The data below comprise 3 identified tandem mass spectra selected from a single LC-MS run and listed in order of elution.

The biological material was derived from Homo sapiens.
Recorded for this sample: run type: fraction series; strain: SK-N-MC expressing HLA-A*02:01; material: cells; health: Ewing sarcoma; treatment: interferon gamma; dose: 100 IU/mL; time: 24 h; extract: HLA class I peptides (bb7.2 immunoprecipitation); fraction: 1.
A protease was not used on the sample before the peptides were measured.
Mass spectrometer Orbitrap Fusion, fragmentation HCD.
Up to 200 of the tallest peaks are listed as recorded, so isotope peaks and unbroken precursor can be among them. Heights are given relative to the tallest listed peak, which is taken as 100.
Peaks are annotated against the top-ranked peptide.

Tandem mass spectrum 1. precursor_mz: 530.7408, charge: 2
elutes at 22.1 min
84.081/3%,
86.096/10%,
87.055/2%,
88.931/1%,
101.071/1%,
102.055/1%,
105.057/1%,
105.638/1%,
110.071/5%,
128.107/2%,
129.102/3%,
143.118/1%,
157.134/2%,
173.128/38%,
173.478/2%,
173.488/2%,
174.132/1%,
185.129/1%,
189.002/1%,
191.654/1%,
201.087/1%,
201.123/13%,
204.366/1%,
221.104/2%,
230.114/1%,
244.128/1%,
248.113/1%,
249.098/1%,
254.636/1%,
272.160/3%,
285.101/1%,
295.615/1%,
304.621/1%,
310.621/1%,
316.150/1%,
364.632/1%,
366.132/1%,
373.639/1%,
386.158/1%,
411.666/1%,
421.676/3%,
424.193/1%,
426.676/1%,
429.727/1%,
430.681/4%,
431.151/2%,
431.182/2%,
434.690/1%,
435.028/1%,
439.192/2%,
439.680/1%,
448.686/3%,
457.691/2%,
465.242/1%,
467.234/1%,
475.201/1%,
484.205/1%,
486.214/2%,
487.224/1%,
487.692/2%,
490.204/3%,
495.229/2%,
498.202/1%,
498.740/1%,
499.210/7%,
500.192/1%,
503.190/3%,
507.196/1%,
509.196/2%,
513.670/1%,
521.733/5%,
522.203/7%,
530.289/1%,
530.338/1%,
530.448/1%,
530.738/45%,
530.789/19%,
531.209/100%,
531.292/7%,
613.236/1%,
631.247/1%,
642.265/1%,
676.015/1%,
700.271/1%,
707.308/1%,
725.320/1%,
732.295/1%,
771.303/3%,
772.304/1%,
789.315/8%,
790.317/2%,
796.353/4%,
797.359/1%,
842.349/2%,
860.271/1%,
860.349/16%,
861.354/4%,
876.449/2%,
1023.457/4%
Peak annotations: parent^2 (530.738) | a2 (173.128) | y8 (860.349) | b2 (201.123) | imm. L/I (86.096) | y7 (789.315) | imm. H (110.071) | parent-H2O^2 (521.733) | y8 isotope (861.354) | y8^2 (430.681) | y8-CH4SO (796.353) | y7-H2O (771.303) | y8-H2O^2 (421.676) | b3 (272.160) | y4 (503.190) | b9^2 (486.214) | y7 isotope (790.317) | y4-CH4SO (439.192) | y8^2 isotope (431.182) | internal LA-CO (157.134) | y8-H2O (842.349) | internal LA (185.129) | y5 (631.247) | internal TQ (230.114) | parent-CH4SO^2 (498.740) | y7-CH4SO (725.320) | y7-H2O isotope (772.304) | y3 (366.132) | y8-CH4SO isotope (797.359) | a2 isotope (174.132) | y2-H2O (201.087) | y9^2 (487.224) | internal HM(+15.99) (285.101) | imm. E (102.055) | y6 (732.295) | y7-H2O^2 (386.158) | internal GTQH (424.193) | y5-H2O (613.236) | imm. Q (101.071)
Candidate sequences:
1) SLAGTQHM(+15.99)EA, 99%
Molecular formula: C42H69N13O17S
Backbone bonds with an ion: 8 of 9
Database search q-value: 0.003

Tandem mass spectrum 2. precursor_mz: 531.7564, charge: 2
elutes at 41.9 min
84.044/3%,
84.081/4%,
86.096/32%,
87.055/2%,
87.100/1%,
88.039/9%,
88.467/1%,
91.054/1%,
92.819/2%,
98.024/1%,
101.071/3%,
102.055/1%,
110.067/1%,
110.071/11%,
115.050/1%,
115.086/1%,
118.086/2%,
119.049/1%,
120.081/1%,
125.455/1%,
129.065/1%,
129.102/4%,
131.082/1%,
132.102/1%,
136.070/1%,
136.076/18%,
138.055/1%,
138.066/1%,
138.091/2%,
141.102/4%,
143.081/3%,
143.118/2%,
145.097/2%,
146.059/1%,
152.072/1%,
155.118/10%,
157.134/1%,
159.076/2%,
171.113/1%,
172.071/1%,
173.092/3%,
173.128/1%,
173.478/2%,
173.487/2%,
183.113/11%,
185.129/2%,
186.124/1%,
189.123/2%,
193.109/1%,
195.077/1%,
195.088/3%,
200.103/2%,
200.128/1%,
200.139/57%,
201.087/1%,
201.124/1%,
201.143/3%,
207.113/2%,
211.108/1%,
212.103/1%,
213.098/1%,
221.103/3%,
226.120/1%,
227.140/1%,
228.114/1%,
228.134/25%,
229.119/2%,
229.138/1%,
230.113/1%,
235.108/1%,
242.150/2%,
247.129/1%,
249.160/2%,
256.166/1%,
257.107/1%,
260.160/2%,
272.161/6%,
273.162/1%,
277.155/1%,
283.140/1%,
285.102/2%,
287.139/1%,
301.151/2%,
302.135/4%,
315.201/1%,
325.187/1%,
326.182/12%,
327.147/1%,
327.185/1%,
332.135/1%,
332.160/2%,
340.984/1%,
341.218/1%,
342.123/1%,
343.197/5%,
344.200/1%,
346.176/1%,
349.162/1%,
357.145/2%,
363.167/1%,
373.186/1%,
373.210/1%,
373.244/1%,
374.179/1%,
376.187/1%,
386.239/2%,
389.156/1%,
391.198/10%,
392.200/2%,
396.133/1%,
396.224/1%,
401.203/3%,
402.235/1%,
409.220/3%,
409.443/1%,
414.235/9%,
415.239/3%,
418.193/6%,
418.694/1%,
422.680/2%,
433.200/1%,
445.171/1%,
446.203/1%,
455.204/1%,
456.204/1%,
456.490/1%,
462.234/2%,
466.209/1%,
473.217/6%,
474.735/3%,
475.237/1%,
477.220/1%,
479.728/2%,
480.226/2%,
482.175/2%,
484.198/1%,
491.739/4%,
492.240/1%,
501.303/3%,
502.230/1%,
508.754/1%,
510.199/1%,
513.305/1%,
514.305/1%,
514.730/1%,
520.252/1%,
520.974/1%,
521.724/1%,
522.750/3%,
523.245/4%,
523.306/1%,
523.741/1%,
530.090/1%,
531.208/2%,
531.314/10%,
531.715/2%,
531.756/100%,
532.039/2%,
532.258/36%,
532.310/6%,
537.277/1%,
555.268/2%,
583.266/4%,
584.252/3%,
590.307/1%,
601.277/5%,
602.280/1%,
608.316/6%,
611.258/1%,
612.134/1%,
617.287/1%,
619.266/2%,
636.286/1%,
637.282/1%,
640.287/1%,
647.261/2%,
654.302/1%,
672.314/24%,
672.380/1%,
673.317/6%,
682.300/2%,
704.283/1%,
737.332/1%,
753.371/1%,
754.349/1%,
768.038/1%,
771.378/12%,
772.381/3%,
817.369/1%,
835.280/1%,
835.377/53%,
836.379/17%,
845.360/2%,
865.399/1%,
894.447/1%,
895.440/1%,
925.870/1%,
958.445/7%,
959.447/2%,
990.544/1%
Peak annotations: parent^2 (531.756) | a2 (200.139) | y7 (835.377) | parent^2 isotope (532.258) | imm. L/I (86.096) | b2 (228.134) | y6 (672.314) | imm. Y (136.076) | y7 isotope (836.379) | y3 (326.182) | y7-CH4SO (771.378) | imm. H (110.071) | b3 (391.198) | y6-CH4SO (608.316) | y4 (473.217) | y7^2 (418.193) | y6 isotope (673.317) | y5 (601.277) | parent-NH3^2 (523.245) | parent-H2O^2 (522.750) | y5-NH3 (584.252) | internal HG (195.088) | y7-CH4SO isotope (772.381) | a2 isotope (201.143) | imm. Q (101.071) | y4-CH4SO (409.220) | imm. Q-NH3 (84.044) | y8^2 (474.735) | a1 (87.055) | internal YA-CO (207.113) | b3 isotope (392.200) | y2 (189.123) | internal AQ (200.103) | internal LY-CO (249.160) | b4 (462.234) | internal M(+15.99)H (285.102) | y4-H2O (455.204) | b2-NH3 (211.108) | imm. L/I isotope (87.100) | internal YAQ (363.167) | internal YA (235.108) | y7^2 isotope (418.694) | y3 isotope (327.185) | y2-H2O (171.113) | y5-CH4SO (537.277) | internal AQM(+15.99)H (484.198) | b6 (737.332) | y5 isotope (602.280) | internal M(+15.99)H-CO (257.107) | y1 (132.102) | internal M(+15.99)HG (342.123) | internal LY (277.155) | b2 isotope (229.138) | y4-H2O isotope (456.204) | y8^2 isotope (475.237) | b3-H2O (373.186) | internal YAQM(+15.99) (510.199) | b8^2 (466.209)
Candidate sequences:
1) NLYAQM(+15.99)HGL, 99%
Molecular formula: C46H71N13O14S
Backbone bonds with an ion: 8 of 8
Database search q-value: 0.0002
Species: Homo sapiens

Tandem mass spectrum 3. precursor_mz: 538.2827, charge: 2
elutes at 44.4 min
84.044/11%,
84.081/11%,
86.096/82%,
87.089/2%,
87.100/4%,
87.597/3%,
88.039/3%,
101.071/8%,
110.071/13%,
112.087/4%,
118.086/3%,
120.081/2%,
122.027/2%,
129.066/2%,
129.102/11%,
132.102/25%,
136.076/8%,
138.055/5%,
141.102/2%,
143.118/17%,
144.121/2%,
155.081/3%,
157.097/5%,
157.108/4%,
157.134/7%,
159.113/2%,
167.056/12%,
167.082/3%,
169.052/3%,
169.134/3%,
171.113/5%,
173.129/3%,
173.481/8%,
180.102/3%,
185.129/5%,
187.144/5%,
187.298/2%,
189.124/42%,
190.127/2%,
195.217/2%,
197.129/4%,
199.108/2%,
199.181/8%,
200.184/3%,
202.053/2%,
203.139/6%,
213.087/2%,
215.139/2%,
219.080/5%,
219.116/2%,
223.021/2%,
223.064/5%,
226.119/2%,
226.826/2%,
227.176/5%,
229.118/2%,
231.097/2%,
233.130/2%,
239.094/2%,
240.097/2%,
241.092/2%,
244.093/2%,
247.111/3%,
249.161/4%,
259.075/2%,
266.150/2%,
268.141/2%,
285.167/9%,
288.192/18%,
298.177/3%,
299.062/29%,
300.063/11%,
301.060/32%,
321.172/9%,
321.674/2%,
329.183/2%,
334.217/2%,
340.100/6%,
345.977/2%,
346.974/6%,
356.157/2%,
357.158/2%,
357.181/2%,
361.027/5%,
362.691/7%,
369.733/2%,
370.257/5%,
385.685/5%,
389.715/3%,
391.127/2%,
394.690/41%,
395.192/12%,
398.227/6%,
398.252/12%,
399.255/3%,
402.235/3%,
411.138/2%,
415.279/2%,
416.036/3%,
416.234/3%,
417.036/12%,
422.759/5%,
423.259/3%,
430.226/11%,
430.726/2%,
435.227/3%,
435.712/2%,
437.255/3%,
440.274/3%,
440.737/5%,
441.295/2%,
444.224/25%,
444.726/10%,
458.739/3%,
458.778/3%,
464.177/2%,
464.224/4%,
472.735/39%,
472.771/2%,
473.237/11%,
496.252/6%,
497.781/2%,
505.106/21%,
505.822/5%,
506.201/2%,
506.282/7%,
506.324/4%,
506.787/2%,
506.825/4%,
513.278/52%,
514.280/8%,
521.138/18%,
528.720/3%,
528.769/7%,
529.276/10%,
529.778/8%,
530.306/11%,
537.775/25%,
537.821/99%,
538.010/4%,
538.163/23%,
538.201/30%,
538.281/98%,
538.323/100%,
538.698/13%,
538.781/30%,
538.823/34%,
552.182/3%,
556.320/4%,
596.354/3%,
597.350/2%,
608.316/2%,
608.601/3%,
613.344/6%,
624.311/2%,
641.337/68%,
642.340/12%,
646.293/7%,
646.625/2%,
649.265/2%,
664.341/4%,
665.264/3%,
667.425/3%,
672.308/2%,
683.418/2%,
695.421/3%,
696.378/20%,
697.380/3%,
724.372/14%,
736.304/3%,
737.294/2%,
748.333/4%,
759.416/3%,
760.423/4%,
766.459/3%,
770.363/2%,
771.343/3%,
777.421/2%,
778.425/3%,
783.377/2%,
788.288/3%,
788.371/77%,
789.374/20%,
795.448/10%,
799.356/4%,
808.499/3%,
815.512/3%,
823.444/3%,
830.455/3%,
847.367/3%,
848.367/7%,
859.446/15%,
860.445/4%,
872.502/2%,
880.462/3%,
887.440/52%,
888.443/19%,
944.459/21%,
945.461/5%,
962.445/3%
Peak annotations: parent^2 (538.281) | imm. L/I (86.096) | b6 (788.371) | b5 (641.337) | b4 (513.278) | b7 (887.440) | y2 (189.124) | b6^2 (394.690) | b8^2 (472.735) | parent^2 isotope (538.781) | b7^2 (444.224) | y1 (132.102) | b8 (944.459) | b6 isotope (789.374) | b7 isotope (888.443) | y3 (288.192) | a7 (859.446) | b6-CH4SO (724.372) | b3 (398.252) | b5 isotope (642.340) | b6^2 isotope (395.192) | b8^2 isotope (473.237) | internal VG-CO (129.102) | imm. Q-NH3 (84.044) | parent-H2O^2 (529.276) | b7^2 isotope (444.726) | b5^2 (321.172) | b2 (285.167) | b4 isotope (514.280) | parent-H2O^2 isotope (529.778) | imm. Q (101.071) | parent-CH4SO^2 (506.282) | a5 (613.344) | b4-NH3 (496.252) | b8 isotope (945.461) | b6-H2O^2 (385.685) | a3 (370.257) | internal VG (157.097) | y2-H2O (171.113) | imm. L/I isotope (87.100) | a7 isotope (860.445) | imm. R-NH3 (112.087) | b8-NH3^2 (464.224) | b7-CH4SO (823.444) | b6-NH3 (771.343) | b3 isotope (399.255) | imm. D (88.039) | b8-CH4SO (880.462) | internal M(+15.99)V (247.111) | y4 (435.227) | internal M(+15.99)V-CO (219.116) | b6-H2O (770.363) | b7-NH3^2 (435.712) | parent-CH4SO^2 isotope (506.787) | b5-NH3 (624.311) | internal DQM(+15.99) (391.127) | b2-NH3 (268.141) | internal ID (229.118) | b5^2 isotope (321.674) | internal DQ (244.093) | y2 isotope (190.127)
Candidate sequences:
1) RQIDQM(+15.99)VGL, 99%
Molecular formula: C44H78N14O15S
Backbone bonds with an ion: 7 of 8
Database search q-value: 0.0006
Species: Homo sapiens